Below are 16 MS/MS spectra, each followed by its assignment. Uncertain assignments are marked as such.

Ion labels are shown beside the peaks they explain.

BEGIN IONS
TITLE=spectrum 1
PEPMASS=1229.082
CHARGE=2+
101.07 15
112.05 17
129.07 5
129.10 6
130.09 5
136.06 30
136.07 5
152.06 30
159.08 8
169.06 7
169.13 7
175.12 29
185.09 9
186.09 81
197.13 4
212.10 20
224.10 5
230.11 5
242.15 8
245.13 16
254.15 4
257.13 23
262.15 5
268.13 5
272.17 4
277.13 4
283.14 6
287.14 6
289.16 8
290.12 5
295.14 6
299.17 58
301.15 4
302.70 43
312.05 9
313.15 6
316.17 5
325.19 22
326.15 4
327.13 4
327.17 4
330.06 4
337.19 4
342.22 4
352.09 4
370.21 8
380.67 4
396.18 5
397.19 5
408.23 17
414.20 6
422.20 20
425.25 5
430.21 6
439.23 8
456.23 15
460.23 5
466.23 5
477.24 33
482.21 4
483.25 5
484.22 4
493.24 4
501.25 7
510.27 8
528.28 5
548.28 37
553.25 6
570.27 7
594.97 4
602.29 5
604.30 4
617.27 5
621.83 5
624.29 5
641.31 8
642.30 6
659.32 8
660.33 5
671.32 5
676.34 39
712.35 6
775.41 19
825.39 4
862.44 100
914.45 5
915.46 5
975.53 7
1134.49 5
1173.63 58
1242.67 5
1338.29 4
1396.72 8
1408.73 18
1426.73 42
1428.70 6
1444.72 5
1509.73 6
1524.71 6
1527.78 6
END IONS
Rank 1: unknown
Measured neutral mass: 2456.149 Da

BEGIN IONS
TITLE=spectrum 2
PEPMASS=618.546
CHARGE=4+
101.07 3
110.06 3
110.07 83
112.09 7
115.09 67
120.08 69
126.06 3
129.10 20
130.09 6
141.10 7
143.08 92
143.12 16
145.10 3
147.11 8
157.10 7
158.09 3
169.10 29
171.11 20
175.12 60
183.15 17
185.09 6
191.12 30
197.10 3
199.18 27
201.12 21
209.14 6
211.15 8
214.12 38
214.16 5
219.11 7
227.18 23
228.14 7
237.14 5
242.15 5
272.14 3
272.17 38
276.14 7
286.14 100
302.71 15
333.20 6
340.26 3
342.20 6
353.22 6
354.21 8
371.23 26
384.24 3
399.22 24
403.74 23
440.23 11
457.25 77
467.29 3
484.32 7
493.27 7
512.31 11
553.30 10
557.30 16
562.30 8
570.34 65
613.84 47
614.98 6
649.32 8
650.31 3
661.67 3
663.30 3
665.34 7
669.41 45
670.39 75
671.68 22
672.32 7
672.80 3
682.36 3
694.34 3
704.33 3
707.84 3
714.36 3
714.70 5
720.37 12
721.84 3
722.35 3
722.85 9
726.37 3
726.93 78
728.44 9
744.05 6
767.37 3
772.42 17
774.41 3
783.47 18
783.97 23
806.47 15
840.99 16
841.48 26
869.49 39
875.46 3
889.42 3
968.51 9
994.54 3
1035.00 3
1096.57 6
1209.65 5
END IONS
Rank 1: no confident match
Measured neutral mass: 2470.155 Da

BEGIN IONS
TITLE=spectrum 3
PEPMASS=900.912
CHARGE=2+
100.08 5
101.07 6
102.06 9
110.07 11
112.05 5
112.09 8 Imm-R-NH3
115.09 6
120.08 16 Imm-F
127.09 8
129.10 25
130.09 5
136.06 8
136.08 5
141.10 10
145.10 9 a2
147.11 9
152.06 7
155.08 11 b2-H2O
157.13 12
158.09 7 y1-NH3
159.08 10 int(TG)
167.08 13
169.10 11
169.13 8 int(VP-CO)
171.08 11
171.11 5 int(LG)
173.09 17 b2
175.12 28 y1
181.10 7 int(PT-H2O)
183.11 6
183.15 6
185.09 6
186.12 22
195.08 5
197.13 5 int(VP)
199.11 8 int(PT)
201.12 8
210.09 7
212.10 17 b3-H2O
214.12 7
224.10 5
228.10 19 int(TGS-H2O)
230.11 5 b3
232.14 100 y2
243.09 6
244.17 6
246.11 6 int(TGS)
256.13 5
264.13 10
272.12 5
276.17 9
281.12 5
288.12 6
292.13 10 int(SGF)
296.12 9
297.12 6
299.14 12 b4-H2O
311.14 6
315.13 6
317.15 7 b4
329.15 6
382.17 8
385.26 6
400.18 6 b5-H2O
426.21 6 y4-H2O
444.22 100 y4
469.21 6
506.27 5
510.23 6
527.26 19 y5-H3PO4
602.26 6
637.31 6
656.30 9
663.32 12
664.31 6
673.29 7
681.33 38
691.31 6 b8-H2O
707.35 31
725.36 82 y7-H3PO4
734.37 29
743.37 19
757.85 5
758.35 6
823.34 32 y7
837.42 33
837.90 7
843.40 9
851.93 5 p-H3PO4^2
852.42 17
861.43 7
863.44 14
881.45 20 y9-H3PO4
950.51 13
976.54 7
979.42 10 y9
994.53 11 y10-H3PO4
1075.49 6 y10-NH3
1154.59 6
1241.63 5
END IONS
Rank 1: ATGSTSGFLGVPTT[Phospho]PDGR
Reliability: 0.95
Measured neutral mass: 1799.809 Da

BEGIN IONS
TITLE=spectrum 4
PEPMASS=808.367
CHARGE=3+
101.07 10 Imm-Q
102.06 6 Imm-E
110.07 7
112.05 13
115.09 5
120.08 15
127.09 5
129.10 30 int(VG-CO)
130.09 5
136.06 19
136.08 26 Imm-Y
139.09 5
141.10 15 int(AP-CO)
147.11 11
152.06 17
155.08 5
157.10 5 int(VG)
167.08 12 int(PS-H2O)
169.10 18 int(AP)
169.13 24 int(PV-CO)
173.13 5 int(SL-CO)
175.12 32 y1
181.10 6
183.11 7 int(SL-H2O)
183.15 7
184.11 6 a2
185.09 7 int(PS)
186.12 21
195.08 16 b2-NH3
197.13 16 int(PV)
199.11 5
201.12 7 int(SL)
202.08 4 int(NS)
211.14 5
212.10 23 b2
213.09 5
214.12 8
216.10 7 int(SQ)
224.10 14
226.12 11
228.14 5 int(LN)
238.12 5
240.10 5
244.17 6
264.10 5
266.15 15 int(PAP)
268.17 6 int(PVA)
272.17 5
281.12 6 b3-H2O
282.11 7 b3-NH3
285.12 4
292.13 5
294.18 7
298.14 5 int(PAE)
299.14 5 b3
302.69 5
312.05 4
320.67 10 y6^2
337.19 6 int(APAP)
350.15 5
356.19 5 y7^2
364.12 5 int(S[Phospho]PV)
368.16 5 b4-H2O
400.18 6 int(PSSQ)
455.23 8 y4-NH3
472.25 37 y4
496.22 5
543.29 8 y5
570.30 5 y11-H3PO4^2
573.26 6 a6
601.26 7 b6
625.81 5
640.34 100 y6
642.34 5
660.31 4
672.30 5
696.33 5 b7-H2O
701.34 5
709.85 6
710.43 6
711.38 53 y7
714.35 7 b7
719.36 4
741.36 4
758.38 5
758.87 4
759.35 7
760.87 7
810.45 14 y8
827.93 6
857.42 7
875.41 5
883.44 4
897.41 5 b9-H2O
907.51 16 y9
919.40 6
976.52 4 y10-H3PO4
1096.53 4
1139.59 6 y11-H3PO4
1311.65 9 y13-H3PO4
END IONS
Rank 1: NPSSQSLNSVGDYS[Phospho]PVAPAPAER
Reliability: 0.99
Measured neutral mass: 2422.079 Da

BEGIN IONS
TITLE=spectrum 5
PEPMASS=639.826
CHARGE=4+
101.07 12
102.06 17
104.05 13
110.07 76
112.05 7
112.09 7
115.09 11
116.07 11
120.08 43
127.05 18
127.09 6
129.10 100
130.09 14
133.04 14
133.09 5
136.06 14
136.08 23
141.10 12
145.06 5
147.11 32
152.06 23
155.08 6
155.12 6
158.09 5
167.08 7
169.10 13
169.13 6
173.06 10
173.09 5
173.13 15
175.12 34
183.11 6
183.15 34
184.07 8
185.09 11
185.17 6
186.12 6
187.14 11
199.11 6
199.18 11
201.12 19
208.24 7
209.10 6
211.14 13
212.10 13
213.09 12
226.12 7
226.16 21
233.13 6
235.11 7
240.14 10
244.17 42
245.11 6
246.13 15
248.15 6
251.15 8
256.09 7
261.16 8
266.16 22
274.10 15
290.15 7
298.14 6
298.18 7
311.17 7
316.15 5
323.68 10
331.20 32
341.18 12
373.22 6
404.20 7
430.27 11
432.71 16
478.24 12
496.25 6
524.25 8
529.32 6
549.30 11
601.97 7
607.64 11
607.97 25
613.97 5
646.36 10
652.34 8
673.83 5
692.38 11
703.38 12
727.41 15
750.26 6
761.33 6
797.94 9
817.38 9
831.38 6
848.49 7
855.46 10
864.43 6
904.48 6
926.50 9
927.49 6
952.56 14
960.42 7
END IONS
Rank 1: not identified
Measured neutral mass: 2555.275 Da

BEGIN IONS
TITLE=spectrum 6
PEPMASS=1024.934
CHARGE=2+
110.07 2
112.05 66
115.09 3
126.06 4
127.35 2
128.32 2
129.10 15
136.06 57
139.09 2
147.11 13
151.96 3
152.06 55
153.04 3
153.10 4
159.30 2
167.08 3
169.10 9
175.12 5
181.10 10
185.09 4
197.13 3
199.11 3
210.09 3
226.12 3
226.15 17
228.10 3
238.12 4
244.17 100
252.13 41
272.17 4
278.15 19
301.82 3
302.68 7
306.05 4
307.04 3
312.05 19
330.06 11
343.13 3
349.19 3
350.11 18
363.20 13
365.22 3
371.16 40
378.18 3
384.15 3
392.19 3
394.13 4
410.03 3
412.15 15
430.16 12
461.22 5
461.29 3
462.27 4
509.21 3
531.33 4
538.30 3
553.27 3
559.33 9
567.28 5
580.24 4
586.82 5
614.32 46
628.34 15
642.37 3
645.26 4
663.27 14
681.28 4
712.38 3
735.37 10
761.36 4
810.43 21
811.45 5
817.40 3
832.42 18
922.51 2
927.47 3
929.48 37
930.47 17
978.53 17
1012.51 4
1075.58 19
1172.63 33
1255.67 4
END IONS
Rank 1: not identified
Measured neutral mass: 2047.853 Da

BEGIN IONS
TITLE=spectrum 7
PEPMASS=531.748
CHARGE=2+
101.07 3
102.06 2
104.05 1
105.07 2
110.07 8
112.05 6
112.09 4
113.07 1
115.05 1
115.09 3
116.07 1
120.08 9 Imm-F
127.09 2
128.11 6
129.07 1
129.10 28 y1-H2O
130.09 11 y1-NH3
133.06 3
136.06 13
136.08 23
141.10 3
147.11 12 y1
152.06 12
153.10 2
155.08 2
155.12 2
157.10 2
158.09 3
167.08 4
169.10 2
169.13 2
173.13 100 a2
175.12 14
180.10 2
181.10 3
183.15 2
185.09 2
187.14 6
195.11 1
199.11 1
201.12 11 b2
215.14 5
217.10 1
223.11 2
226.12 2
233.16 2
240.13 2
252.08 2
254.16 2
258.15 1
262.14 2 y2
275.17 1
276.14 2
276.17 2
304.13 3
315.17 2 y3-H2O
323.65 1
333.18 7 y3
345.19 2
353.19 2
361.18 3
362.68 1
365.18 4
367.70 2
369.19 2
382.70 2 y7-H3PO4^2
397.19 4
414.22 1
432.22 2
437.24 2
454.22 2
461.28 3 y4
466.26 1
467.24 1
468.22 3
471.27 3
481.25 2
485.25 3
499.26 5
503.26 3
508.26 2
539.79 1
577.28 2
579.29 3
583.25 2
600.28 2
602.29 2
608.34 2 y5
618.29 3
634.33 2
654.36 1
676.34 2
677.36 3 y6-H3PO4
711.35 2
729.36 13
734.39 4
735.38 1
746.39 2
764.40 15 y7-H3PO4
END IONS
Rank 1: SISS[Phospho]FKADK
Reliability: 0.65
Other candidates: SIS[Phospho]SFKADK (confidence 0.30)
These differ only in where the modification sits.
Measured neutral mass: 1061.481 Da

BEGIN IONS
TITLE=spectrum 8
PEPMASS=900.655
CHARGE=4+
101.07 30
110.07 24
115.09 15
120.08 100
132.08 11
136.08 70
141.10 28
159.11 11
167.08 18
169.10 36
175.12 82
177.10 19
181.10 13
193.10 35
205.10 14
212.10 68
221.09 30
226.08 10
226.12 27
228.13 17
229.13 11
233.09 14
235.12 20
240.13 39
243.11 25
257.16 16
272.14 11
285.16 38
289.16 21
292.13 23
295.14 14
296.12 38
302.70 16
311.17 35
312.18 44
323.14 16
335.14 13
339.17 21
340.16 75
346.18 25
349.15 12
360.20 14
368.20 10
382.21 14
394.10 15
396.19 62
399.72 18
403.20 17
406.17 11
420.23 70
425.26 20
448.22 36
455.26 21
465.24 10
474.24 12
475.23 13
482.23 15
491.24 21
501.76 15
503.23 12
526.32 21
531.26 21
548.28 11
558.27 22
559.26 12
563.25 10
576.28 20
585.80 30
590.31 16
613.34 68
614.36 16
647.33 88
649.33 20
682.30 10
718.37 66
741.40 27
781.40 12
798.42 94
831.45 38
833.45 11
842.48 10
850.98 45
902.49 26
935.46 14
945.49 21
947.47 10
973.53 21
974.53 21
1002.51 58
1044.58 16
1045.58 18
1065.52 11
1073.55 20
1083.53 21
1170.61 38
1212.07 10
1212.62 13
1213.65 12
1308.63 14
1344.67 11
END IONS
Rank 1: no reliable match
Measured neutral mass: 3598.591 Da

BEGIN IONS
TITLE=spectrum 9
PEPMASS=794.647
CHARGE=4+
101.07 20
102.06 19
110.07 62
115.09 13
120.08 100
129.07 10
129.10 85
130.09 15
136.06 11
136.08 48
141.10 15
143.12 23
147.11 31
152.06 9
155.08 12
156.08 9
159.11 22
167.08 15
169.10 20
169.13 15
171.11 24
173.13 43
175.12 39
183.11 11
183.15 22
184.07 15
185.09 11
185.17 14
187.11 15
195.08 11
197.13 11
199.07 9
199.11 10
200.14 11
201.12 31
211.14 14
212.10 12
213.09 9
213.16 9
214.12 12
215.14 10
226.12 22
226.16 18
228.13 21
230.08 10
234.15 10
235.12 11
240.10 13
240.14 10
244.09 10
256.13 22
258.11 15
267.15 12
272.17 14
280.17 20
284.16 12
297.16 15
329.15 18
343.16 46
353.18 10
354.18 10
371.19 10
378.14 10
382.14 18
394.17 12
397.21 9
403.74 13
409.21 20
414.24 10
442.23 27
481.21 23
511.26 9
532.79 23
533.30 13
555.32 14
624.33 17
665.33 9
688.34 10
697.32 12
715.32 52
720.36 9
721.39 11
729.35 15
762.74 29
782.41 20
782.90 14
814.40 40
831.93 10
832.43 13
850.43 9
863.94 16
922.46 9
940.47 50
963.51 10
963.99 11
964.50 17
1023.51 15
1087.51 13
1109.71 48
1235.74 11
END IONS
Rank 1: unassigned
Measured neutral mass: 3174.559 Da

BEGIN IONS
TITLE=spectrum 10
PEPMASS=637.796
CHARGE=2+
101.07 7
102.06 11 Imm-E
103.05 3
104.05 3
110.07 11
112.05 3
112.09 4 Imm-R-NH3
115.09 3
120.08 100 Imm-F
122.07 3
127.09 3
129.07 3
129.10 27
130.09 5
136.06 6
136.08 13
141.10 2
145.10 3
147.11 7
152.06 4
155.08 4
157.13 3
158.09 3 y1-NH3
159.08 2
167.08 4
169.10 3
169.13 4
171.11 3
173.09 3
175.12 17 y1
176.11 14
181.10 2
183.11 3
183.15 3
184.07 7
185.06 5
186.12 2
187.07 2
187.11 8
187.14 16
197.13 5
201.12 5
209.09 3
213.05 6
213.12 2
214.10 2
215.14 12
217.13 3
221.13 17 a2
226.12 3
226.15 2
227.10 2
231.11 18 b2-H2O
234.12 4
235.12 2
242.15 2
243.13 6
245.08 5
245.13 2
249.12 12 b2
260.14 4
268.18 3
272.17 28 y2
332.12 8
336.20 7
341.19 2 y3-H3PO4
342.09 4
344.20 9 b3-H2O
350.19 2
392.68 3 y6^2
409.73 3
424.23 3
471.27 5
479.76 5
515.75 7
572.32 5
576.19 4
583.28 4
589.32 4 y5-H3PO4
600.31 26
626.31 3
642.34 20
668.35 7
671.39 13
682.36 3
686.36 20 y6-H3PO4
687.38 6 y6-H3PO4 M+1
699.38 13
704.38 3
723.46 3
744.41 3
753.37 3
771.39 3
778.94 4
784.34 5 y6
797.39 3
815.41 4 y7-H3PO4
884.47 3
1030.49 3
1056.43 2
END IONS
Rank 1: FTIEPFTS[Phospho]PR
Reliability: 0.95
Measured neutral mass: 1273.577 Da

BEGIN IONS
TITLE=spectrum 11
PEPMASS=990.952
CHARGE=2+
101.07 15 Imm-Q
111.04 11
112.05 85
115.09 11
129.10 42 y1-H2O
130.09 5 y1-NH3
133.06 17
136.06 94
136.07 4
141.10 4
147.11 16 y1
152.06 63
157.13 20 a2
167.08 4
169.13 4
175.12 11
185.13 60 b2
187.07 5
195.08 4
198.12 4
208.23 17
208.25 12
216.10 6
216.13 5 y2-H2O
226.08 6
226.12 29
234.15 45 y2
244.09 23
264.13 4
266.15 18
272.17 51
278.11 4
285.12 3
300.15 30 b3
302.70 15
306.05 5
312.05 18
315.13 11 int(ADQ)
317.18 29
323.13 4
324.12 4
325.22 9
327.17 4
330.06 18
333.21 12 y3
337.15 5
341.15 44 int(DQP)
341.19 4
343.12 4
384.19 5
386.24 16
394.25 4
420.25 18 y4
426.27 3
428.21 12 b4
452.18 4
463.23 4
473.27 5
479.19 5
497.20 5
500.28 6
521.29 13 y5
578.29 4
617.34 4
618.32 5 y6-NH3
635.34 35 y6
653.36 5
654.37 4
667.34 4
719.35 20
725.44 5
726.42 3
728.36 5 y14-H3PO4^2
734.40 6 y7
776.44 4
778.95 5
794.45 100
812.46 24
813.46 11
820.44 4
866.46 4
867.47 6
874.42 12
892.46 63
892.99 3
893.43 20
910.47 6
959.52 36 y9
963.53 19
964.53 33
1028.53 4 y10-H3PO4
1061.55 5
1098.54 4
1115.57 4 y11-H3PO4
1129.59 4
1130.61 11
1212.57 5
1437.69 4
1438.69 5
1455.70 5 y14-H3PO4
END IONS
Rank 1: LADQPQDSS[Phospho]PQVNTSVSK
Reliability: 0.65
Other candidates: LADQPQDS[Phospho]SPQVNTSVSK (confidence 0.30)
These differ only in where the modification sits.
Measured neutral mass: 1979.889 Da

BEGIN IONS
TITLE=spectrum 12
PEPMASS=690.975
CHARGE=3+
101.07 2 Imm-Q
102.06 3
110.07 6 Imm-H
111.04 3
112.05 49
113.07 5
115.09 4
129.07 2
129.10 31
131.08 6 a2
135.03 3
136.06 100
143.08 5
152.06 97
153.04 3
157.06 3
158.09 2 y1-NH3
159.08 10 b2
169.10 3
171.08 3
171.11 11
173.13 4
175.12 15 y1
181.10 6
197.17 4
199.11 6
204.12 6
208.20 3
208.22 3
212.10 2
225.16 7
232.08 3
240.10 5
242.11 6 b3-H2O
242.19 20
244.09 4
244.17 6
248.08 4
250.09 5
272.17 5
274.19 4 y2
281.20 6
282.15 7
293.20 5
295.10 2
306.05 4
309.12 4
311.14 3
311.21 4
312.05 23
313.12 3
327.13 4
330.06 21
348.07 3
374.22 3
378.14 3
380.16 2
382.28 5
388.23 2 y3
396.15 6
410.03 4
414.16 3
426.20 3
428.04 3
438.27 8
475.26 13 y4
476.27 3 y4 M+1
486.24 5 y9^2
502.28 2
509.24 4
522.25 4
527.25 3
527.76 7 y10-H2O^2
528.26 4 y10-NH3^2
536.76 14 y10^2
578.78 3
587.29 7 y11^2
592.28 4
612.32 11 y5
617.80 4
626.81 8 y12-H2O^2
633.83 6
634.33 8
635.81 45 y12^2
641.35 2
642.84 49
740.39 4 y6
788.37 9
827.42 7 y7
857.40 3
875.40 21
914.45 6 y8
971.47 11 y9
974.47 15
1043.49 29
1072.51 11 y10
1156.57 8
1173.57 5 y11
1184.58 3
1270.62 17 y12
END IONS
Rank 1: ASTSS[Phospho]SSIPTTGSSQHSNVR
Reliability: 0.30
Other candidates: ASTS[Phospho]SSSIPTTGSSQHSNVR (confidence 0.25); ASTSSS[Phospho]SIPTTGSSQHSNVR (confidence 0.20); ASTSSSS[Phospho]IPTTGSSQHSNVR (confidence 0.10)
These differ only in where the modification sits.
Measured neutral mass: 2069.903 Da

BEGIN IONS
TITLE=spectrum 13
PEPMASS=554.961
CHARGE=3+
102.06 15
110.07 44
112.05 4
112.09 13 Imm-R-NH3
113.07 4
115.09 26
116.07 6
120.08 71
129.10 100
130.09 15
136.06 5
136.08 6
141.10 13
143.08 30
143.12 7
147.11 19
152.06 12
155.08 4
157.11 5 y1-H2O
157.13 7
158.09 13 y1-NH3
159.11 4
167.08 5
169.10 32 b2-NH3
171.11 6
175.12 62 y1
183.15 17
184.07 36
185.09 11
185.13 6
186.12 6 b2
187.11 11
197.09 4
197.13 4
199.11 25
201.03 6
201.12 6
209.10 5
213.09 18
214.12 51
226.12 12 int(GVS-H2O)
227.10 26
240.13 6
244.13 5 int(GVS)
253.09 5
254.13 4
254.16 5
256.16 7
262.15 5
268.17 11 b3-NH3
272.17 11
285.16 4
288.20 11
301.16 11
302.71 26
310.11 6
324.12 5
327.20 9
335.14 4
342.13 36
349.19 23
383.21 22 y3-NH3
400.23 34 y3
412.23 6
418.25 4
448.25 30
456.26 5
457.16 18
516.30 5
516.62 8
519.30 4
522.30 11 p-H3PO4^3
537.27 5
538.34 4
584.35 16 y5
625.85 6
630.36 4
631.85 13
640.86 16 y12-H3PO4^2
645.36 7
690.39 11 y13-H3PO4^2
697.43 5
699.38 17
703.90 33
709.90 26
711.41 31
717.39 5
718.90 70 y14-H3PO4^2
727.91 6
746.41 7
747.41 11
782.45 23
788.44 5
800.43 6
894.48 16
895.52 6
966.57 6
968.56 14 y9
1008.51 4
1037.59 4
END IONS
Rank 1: KGVSS[Phospho]RPSSIAIPQR
Reliability: 0.45
Other candidates: KGVS[Phospho]SRPSSIAIPQR (confidence 0.30); KGVSSRPSS[Phospho]IAIPQR (confidence 0.10); KGVSSRPS[Phospho]SIAIPQR (confidence 0.10)
These differ only in where the modification sits.
Measured neutral mass: 1661.861 Da

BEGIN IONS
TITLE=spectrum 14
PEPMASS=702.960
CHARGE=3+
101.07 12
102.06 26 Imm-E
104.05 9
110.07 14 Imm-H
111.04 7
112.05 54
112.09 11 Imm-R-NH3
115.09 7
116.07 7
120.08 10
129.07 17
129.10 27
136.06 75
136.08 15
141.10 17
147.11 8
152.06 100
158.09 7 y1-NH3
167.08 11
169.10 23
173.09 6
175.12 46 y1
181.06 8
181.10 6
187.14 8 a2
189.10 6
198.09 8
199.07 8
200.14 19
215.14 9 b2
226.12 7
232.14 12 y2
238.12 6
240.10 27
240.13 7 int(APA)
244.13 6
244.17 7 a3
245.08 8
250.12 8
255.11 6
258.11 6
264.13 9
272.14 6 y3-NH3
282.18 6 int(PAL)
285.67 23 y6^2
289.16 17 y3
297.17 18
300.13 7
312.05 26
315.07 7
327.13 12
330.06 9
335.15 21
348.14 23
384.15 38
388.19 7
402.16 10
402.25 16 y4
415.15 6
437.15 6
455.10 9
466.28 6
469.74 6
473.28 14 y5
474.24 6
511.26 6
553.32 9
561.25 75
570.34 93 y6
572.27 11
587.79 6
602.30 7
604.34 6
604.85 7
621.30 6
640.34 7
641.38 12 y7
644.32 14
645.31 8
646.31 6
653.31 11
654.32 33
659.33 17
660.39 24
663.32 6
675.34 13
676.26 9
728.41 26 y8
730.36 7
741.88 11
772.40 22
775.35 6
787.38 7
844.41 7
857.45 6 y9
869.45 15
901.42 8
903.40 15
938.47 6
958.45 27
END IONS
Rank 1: ITGEHS[Phospho]ADDDEESAPALGGR
Reliability: 0.85
Other candidates: IT[Phospho]GEHSADDDEESAPALGGR (confidence 0.10)
These differ only in where the modification sits.
Measured neutral mass: 2105.858 Da

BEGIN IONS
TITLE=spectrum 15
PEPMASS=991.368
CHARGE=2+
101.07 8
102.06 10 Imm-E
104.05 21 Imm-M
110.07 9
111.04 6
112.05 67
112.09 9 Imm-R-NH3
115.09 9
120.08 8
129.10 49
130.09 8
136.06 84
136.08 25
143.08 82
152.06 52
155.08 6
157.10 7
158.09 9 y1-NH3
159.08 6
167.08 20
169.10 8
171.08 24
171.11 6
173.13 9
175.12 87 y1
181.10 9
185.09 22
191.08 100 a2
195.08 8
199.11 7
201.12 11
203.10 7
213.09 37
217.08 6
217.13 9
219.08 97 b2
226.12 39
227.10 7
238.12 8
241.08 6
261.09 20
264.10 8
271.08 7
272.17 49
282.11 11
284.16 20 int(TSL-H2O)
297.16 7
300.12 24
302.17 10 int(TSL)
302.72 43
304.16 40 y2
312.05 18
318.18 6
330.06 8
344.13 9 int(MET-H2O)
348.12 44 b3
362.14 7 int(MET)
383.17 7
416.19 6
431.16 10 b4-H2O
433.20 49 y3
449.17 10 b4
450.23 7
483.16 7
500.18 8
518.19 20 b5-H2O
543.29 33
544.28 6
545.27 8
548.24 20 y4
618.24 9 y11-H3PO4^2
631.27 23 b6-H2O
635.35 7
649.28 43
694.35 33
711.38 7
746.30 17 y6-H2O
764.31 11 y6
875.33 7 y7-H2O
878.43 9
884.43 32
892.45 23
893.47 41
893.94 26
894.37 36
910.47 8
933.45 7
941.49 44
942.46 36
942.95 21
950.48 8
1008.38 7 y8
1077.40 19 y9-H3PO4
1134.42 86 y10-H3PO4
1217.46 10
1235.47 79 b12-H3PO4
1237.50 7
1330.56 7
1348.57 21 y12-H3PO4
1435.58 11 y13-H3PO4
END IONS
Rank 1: SMETSLTGS[Phospho]DEDTDEER
Reliability: 0.95
Other candidates: SMETSLTGSDEDT[Phospho]DEER (confidence 0.05)
These differ only in where the modification sits.
Measured neutral mass: 1980.721 Da

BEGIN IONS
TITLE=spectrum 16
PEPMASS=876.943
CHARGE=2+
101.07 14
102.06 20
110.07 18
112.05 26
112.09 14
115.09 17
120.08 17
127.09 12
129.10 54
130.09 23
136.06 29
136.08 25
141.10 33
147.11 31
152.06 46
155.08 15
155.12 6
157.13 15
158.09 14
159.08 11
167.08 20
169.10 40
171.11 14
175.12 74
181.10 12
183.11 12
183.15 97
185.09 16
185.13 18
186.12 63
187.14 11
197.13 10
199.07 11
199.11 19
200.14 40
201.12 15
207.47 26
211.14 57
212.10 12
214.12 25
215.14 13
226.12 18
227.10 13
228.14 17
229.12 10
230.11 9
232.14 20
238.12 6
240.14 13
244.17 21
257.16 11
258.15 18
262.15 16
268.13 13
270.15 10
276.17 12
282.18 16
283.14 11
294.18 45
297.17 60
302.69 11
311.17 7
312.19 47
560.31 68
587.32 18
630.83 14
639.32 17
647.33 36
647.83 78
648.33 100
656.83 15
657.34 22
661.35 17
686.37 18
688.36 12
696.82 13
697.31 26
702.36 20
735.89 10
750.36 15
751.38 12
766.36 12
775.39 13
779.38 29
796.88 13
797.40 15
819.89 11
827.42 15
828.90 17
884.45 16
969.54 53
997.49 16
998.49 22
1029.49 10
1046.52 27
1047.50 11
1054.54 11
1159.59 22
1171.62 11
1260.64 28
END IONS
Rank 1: no peptide assigned
Measured neutral mass: 1751.871 Da

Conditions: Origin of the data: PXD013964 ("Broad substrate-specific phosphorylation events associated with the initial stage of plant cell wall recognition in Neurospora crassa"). The sample was sourced from Neurospora crassa. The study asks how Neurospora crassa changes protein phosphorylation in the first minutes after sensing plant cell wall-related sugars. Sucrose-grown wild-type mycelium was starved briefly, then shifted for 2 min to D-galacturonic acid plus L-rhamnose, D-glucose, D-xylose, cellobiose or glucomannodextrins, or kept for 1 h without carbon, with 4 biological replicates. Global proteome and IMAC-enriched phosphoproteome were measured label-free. Spectra were acquired on Q Exactive.